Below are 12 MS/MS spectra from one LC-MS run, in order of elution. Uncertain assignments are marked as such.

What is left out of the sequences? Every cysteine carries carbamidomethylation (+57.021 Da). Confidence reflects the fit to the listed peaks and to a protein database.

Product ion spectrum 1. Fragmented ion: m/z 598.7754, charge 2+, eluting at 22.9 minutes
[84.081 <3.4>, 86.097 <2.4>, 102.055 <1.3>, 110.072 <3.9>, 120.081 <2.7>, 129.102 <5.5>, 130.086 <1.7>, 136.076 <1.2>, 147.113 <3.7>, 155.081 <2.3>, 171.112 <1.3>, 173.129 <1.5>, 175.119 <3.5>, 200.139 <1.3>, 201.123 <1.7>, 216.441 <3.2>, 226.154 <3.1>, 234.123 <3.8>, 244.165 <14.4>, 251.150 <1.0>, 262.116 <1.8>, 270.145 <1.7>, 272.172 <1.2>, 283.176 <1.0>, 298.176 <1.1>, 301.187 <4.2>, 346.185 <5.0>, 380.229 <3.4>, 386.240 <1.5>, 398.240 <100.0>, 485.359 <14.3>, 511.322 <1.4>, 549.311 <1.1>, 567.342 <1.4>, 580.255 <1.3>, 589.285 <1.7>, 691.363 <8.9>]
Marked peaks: 175.119 [y1 +R]; 691.363 [y6]; 346.185 [y6++]; 262.116 [b2 +NF]; 234.123 [a2]; 102.055 [immonium E]; 110.072 [immonium H]; 120.081 [immonium F]
Proposed sequence: NFEDPPNHAR
Confidence: strong
Theoretical neutral mass: 1195.5370 Da; Matched intensity: 14%; Cleavages seen: 3 of 9; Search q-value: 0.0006; Protein's organism: Mus musculus

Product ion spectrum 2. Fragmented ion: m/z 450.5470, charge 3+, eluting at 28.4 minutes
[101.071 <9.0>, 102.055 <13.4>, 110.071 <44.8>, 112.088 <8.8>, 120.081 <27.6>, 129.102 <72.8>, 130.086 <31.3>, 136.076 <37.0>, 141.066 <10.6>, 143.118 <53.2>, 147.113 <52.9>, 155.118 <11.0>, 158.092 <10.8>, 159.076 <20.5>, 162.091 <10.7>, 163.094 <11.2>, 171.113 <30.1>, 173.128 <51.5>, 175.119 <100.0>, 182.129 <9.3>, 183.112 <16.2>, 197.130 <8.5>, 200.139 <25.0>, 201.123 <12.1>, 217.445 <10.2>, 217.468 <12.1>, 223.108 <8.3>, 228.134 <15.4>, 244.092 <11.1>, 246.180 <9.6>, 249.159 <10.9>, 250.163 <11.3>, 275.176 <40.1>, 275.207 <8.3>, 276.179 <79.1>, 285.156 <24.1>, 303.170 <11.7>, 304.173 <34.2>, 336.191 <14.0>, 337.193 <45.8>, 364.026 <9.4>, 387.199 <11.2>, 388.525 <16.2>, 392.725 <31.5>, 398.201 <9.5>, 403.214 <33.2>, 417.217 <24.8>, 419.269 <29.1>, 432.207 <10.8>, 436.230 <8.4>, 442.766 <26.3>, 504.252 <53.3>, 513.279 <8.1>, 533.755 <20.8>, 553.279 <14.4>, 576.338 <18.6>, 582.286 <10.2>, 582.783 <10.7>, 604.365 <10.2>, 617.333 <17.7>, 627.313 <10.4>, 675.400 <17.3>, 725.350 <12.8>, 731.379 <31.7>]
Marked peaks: 175.119 [y1 +R]; 403.214 [y3 +PM]; 533.755 [y9++]; 582.286 [y10++ +P]; 388.525 [y10+++]; 158.092 [y1-NH3]; 159.076 [a2]; 102.055 [immonium E]; 110.071 [immonium H]; 112.088 [immonium R-NH3]; 582.783 [y10++ isotope]
Proposed sequence: GEPPNSDLHPMR
Confidence: strong
Theoretical neutral mass: 1348.6194 Da; Matched intensity: 20%; Cleavages seen: 4 of 11; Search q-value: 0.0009; Protein's organism: Mus musculus

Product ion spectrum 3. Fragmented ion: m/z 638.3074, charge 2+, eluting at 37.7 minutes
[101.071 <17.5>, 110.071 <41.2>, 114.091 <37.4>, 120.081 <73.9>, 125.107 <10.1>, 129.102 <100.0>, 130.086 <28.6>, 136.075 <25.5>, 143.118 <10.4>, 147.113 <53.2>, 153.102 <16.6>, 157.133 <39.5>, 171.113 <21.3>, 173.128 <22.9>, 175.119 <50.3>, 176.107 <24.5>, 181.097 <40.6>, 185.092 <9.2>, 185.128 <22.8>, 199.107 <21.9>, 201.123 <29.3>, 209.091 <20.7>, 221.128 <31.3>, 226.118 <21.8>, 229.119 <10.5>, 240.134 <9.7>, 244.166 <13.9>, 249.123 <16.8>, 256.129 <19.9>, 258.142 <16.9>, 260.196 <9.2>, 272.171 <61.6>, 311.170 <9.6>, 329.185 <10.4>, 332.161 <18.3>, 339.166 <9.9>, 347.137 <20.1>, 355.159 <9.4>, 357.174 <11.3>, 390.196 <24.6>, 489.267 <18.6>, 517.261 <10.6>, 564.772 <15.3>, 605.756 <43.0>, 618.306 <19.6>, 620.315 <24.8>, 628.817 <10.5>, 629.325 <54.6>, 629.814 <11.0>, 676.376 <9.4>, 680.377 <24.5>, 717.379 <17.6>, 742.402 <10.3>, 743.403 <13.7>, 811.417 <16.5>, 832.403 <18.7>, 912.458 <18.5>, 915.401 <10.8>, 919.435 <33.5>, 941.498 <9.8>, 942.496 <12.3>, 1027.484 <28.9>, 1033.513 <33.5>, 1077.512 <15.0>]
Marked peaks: 175.119 [y1 +R]; 680.377 [y5]; 811.417 [y6 +M]; 912.458 [y7 +T]; 1027.484 [y8 +D]; 564.772 [y9++ +T]; 249.123 [b2 +FT]; 221.128 [a2]; 120.081 [immonium F]
Proposed sequence: FTDTMTFKER
Confidence: very strong
Theoretical neutral mass: 1274.5965 Da; Matched intensity: 18%; Cleavages seen: 6 of 9; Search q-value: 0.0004; Protein's organism: Mus musculus

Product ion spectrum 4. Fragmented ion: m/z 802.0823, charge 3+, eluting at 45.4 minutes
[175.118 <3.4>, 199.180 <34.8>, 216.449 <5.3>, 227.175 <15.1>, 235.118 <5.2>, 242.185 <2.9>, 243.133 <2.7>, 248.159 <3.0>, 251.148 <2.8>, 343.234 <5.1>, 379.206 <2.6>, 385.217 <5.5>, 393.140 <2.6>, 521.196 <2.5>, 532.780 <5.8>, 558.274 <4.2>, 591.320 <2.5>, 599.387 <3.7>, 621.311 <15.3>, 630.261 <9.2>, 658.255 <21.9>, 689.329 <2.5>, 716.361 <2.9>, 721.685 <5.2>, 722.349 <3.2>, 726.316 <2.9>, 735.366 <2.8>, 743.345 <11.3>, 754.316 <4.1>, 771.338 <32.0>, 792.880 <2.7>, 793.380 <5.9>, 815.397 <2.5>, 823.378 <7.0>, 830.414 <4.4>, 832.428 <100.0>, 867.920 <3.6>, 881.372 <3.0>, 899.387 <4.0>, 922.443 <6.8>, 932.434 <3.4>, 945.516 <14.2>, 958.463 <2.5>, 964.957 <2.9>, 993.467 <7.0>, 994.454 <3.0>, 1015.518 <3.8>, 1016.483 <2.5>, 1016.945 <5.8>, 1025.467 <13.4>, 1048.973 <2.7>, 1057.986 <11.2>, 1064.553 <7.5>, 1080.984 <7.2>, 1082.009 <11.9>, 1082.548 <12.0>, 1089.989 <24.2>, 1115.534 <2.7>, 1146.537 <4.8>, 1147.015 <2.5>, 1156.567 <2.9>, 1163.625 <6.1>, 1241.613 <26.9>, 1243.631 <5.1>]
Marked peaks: 343.234 [y3 +PVK]; 599.387 [y5 +KQ]; 1015.518 [y8 +DWD]; 1241.613 [y10 +PE]; 621.311 [y10++]; 735.366 [y12++ +EV]; 721.685 [y18+++]; 242.185 [b2 +IK]; 1064.553 [b9]; 532.780 [b9++]; 1163.625 [b10 +V]; 958.463 [b16-H2O++]
Proposed sequence: IKPHLMSQEVPEDWDKQPVK
Confidence: strong
Theoretical neutral mass: 2403.2257 Da; Matched intensity: 16%; Cleavages seen: 7 of 19; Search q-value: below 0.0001; Protein's organism: Mus musculus

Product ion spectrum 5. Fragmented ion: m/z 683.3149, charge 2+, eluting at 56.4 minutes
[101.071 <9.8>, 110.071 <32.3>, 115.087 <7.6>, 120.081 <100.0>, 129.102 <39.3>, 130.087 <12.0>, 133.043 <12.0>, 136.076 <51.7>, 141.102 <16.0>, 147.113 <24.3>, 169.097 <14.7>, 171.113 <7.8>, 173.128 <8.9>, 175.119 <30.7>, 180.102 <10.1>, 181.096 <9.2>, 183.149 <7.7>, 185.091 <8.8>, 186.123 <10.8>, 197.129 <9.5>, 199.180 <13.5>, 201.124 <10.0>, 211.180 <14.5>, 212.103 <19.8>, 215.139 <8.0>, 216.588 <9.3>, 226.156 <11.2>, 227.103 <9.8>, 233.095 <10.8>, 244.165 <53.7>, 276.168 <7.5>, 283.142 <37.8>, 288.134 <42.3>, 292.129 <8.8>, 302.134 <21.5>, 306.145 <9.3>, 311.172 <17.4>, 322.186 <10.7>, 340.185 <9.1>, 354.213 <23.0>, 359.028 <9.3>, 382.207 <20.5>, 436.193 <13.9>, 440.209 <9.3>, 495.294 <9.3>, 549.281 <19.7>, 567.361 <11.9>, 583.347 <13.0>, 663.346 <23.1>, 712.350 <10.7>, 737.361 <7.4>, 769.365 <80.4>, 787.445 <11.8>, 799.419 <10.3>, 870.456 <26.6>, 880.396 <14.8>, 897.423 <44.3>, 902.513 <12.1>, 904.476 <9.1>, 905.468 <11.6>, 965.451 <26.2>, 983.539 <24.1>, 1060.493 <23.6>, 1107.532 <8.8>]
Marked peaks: 175.119 [y1 +R]; 276.168 [y2 +T]; 436.193 [y3 +C]; 549.281 [y4 +L]; 712.350 [y5 +Y]; 769.365 [y6 +G]; 897.423 [y7 +Q]; 1060.493 [y8 +Y]; 306.145 [b3 +GTF]; 880.396 [y7-NH3]; 440.209 [y7-H2O++]; 288.134 [b3-H2O]; 101.071 [immonium Q]; 120.081 [immonium F]; 133.043 [immonium C(cam)]; 136.076 [immonium Y]
Proposed sequence: GTFYQGYLCTR
Confidence: very strong
Theoretical neutral mass: 1364.6183 Da; Matched intensity: 39%; Cleavages seen: 8 of 10; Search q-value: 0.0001; Protein's organism: Mus musculus
Probable co-eluting peptide: APNVLASEPEIPK, 2+, precursor 682.88. Ions: 147.113 [y1]; 169.097 [b2]; 244.165 [y2]; 283.142 [b3]; 382.207 [b4]; 495.294 [b5]; 583.347 [y5]; 799.419 [y7]; 870.456 [y8]; 983.539 [y9]

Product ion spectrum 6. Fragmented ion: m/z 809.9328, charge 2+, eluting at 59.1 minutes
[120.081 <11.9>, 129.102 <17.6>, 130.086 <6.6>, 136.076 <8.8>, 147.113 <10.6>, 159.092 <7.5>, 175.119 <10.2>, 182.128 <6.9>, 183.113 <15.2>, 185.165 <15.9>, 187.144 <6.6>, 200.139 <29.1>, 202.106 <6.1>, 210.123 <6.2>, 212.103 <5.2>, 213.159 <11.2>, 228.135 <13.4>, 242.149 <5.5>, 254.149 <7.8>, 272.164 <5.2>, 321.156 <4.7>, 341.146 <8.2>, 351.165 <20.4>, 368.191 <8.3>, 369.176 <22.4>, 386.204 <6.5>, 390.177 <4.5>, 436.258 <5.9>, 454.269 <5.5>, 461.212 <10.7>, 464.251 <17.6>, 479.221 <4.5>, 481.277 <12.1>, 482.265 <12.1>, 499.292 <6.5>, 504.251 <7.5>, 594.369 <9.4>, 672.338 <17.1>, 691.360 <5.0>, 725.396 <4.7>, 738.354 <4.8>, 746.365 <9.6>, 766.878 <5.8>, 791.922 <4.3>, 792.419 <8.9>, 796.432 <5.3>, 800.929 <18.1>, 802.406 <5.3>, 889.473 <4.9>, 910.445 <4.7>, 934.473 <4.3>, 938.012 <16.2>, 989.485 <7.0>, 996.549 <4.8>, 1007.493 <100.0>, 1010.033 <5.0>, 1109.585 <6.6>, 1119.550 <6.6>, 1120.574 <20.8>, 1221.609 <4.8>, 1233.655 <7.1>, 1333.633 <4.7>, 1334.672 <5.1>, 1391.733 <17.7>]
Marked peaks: 147.113 [y1 +K]; 672.338 [y6]; 910.445 [y8 +TH]; 1007.493 [y9 +P]; 504.251 [y9++]; 1120.574 [y10 +I]; 1233.655 [y11 +L]; 1391.733 [y13 +GT]; 228.135 [b2 +QV]; 386.204 [b4 +GT]; 499.292 [b5 +L]; 129.102 [y1-H2O]; 130.086 [y1-NH3]; 989.485 [y9-H2O]; 210.123 [b2-H2O]; 368.191 [b4-H2O]; 369.176 [b4-NH3]; 481.277 [b5-H2O]; 482.265 [b5-NH3]; 594.369 [b6-H2O]; 200.139 [a2]; 800.929 [precursor-H2O++]; 120.081 [immonium F]
Proposed sequence: QVGTLIPTHGFSSFK
Confidence: very strong
Theoretical neutral mass: 1617.8515 Da; Matched intensity: 55%; Cleavages seen: 7 of 14; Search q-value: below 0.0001; Protein's organism: Mus musculus

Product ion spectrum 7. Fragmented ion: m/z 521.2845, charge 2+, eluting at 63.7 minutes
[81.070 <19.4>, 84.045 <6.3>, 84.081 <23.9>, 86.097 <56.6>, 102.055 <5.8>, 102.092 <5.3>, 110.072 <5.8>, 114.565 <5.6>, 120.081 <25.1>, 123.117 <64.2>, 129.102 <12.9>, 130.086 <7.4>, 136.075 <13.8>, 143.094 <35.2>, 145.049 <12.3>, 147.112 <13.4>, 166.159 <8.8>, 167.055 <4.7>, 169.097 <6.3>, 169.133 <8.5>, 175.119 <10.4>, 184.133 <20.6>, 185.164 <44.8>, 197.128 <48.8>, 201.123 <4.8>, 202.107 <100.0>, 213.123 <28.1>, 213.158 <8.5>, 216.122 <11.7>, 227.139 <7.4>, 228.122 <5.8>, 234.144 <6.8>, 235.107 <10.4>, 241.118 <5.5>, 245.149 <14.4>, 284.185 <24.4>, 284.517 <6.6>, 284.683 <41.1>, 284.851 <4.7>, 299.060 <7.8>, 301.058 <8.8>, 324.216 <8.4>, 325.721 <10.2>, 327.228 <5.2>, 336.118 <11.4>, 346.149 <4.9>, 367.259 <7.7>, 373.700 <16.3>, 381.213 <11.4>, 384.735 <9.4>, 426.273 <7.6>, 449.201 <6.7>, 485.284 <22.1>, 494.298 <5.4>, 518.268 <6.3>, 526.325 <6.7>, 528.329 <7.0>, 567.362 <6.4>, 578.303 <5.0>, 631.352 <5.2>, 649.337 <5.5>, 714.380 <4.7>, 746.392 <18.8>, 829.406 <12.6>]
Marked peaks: 147.112 [y1 +K]; 234.144 [y2 +S]; 381.213 [y3 +F]; 494.298 [y4 +L]; 714.380 [y6 +GY]; 829.406 [y7 +D]; 213.158 [b2 +VL]; 129.102 [y1-H2O]; 130.086 [y1-NH3]; 185.164 [a2]; 336.118 [internal-DGY]; 449.201 [internal-LDGY]; 84.081 [immonium K-NH3]; 86.097 [immonium L/I]; 120.081 [immonium F]; 136.075 [immonium Y]
Proposed sequence: VLDGYLFSK
Confidence: very strong
Theoretical neutral mass: 1040.5542 Da; Matched intensity: 27%; Cleavages seen: 6 of 8; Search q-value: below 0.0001; Protein's organism: Mus musculus

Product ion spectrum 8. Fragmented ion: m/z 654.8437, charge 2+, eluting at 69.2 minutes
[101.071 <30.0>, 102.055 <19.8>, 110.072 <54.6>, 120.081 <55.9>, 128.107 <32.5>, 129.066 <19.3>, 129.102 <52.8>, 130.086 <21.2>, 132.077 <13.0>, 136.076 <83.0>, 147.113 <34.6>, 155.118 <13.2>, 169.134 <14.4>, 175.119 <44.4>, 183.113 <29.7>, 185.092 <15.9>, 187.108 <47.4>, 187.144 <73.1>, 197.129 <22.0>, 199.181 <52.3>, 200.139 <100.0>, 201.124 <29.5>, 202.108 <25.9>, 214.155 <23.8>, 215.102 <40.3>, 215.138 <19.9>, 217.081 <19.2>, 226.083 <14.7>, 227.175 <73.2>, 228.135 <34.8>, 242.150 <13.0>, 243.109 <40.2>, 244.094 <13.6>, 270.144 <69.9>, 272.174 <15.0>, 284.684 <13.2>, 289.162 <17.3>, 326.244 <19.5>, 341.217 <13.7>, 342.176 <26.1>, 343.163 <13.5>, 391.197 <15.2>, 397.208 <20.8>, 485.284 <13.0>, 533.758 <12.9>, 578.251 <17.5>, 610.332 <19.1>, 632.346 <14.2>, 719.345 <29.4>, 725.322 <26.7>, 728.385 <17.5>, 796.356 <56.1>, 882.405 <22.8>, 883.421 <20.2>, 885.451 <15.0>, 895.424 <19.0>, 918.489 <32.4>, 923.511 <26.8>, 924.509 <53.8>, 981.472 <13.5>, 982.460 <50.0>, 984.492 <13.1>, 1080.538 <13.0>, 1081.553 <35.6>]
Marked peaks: 147.113 [y1 +K]; 918.489 [y9]; 1081.553 [y10 +Y]; 228.135 [b2 +NL]; 391.197 [b3 +Y]; 129.102 [y1-H2O]; 130.086 [y1-NH3]; 200.139 [a2]; 101.071 [immonium Q]; 136.076 [immonium Y]
Proposed sequence: NLYSDLQALGSK
Confidence: strong
Theoretical neutral mass: 1307.6721 Da; Matched intensity: 23%; Cleavages seen: 3 of 11; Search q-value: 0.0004; Protein's organism: Mus musculus

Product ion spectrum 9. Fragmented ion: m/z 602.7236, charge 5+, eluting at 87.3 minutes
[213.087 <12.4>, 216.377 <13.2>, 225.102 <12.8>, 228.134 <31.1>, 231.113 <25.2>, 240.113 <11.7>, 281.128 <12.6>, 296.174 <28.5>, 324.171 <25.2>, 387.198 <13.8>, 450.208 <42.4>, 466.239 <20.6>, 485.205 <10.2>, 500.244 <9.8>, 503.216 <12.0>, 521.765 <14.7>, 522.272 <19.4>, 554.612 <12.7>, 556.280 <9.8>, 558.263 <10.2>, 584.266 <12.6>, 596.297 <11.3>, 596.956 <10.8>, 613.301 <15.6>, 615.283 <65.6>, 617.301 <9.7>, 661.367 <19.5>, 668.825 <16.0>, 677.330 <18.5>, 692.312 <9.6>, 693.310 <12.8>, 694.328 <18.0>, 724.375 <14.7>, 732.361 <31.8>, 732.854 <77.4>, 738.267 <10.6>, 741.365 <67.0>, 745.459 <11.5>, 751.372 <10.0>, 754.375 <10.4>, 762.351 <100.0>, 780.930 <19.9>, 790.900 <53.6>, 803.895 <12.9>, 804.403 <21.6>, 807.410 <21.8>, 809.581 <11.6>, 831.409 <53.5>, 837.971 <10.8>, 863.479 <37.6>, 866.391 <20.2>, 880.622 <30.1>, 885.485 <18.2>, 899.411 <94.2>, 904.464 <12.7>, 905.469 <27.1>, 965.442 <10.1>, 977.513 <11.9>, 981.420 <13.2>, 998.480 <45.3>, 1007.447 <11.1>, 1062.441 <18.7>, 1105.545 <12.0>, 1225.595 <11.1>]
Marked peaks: 661.367 [y5]; 1105.545 [y9]; 780.930 [y13++]; 228.134 [b3 +GLG]; 668.825 [b14++]
Proposed sequence: GLGEAGGHSQIESILITIKDDTIYLTHK
Confidence: weak

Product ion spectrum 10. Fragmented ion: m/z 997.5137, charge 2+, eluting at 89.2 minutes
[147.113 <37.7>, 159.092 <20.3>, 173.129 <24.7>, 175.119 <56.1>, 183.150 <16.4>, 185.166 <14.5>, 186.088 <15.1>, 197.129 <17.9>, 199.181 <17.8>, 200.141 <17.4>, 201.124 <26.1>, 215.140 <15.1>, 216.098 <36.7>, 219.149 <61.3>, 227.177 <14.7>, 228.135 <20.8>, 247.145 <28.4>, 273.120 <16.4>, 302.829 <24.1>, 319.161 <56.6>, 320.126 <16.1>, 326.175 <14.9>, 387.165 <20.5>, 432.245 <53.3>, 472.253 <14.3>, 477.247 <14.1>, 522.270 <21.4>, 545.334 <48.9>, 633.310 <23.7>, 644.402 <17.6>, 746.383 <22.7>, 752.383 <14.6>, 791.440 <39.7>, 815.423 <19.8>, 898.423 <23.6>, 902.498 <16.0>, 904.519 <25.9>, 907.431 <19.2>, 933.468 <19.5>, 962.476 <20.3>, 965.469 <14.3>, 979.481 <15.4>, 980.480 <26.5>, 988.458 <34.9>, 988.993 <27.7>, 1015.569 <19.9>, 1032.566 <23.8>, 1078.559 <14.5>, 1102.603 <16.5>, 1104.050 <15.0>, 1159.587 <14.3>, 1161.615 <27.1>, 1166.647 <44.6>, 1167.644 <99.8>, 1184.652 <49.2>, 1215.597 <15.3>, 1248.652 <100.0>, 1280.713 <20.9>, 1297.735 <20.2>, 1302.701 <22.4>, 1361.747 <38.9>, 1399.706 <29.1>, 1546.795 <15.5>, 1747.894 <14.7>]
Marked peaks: 147.113 [y1 +K]; 319.161 [y3 +GD]; 432.245 [y4 +L]; 545.334 [y5 +L]; 644.402 [y6 +V]; 791.440 [y7 +M[+15.9949]]; 904.519 [y8 +I]; 1032.566 [y9 +Q]; 1161.615 [y10 +E]; 1248.652 [y11 +S]; 1361.747 [y12 +I]; 1546.795 [y14 +GQ]; 1747.894 [y17 +GGS]; 247.145 [b2 +FV]; 633.310 [b7]; 746.383 [b8 +I]; 962.476 [b10 +SE]; 1015.569 [y9-NH3]; 1184.652 [y11-CH4SO]; 1297.735 [y12-CH4SO]; 219.149 [a2]; 988.993 [precursor-NH3++]; 173.129 [internal-IS-CO]; 186.088 [internal-GQ]; 199.181 [internal-LL-CO]; 201.124 [internal-IS]; 227.177 [internal-LL]; 273.120 [internal-SGQ]
Proposed sequence: FVGGSGQISEQIM[+15.9949]VLLGDK
Confidence: very strong
Theoretical neutral mass: 1993.0190 Da; Matched intensity: 51%; Cleavages seen: 13 of 18; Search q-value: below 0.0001; Protein's organism: Mus musculus

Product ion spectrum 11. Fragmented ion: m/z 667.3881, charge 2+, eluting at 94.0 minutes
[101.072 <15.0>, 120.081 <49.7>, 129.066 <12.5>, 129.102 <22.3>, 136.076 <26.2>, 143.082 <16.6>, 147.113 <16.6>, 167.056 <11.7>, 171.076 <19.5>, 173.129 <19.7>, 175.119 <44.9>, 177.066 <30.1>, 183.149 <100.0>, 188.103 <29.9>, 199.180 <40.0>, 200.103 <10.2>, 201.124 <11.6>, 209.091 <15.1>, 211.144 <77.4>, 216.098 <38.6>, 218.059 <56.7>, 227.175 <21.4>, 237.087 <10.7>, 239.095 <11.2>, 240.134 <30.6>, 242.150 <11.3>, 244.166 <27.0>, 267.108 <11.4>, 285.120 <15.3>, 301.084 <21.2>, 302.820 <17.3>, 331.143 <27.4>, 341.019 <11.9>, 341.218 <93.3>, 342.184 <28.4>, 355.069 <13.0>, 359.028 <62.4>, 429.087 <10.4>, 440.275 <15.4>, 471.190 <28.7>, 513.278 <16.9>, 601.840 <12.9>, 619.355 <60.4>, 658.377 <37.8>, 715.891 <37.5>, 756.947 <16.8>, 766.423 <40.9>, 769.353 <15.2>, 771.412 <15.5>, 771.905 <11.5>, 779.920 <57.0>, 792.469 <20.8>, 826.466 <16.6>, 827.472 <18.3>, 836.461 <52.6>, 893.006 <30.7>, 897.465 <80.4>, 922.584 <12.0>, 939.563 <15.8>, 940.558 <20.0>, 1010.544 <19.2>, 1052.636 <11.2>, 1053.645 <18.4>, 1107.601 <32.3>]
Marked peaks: 175.119 [y1 +R]; 619.355 [y5]; 766.423 [y6 +F]; 897.465 [y7 +M]; 1010.544 [y8 +I]; 1107.601 [y9 +P]; 227.175 [b2 +IL]; 199.180 [a2]; 658.377 [precursor-H2O++]; 342.184 [internal-PIM]; 120.081 [immonium F]; 136.076 [immonium Y]
Proposed sequence: ILPIMFPALYR
Confidence: very strong
Theoretical neutral mass: 1332.7628 Da; Matched intensity: 27%; Cleavages seen: 6 of 10; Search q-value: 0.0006; Protein's organism: Mus musculus

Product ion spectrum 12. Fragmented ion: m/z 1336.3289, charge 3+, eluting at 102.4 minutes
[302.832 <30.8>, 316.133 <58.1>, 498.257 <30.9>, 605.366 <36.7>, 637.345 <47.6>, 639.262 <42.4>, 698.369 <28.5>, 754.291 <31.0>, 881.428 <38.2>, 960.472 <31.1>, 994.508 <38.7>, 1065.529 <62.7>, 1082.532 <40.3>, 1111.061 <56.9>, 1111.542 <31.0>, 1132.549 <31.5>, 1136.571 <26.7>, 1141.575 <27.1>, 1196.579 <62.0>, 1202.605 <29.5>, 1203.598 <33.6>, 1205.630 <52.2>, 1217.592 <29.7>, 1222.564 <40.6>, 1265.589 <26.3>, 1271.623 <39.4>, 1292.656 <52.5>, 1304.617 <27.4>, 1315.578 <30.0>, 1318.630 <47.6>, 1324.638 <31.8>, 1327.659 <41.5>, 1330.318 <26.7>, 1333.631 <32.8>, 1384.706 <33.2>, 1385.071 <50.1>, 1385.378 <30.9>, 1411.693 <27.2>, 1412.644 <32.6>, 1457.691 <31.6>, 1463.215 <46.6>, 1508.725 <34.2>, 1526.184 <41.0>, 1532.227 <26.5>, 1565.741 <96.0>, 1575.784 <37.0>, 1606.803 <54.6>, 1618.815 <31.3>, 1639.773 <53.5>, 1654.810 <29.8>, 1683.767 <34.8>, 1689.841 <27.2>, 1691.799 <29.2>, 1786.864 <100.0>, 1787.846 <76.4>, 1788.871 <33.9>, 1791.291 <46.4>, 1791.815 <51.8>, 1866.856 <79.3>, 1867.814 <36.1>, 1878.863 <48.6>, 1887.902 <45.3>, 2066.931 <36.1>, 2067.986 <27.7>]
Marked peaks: 498.257 [y4]; 698.369 [y6 +SI]; 960.472 [y8 +FD]; 1202.605 [y10 +EL]; 1333.631 [y11 +M]; 1786.864 [y15]; 1887.902 [y16 +T]; 1463.215 [y26++]; 1618.815 [y29++ +SSH]; 1082.532 [b11]; 1292.656 [b13 +PL]; 1878.863 [b19]; 1111.061 [b22++ +IKT]; 1689.841 [b32-H2O++]; 1330.318 [precursor-H2O+++]
Proposed sequence: VMAVDALASSHPLSSPADEIKTPDQIMELFDSITYSK
Confidence: strong
Theoretical neutral mass: 4005.9591 Da; Matched intensity: 24%; Cleavages seen: 11 of 36; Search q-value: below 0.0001; Protein's organism: Mus musculus

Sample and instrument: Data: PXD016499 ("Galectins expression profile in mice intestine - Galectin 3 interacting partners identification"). organism=Mus musculus. The sample: strain: C57BL/6; material: jejunum enterocytes. Digested with trypsin. Acquired with HCD fragmentation.